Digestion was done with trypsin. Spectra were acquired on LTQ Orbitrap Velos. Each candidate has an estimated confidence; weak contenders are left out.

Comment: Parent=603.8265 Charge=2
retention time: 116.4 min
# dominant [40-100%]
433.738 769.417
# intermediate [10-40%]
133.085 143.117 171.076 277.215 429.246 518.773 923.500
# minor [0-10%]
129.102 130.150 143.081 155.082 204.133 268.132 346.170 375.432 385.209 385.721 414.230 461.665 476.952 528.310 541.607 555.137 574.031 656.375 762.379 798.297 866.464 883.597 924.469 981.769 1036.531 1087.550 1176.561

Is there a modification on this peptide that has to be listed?
Modified: yes (oxidation on P3 and oxidation on P6).

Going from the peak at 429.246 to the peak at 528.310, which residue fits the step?
The interval measures 99.064 and matches valine (V), residue mass 99.068.

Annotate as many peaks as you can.
204.133 y_2 +GK, 429.246 y_5 +GPA, 528.310 y_6 +V, 656.375 y_8 +GA, 769.417 y_9 +P(ox), 385.209 y_9^2, 866.464 y_10 +P, 433.738 y_10^2, 923.500 y_11 +G, 1036.531 y_12 +P(ox), 518.773 y_12^2, 129.102 y_1-18, 143.117 a_2, 143.081 int P(ox)G-28, 155.082 int GP, 171.076 int P(ox)G

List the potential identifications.
GLP(ox)GPP(ox)GAVGPAGK
Match probability: 90%

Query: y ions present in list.
y2, y5, y6, y8, y9, y10, y11 and y12.

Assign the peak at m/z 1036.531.
It is y_12 at m/z 1036.531: the last 12 residues (PGPPGAVGPAGK), charge 1+.

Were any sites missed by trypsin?
No site was missed.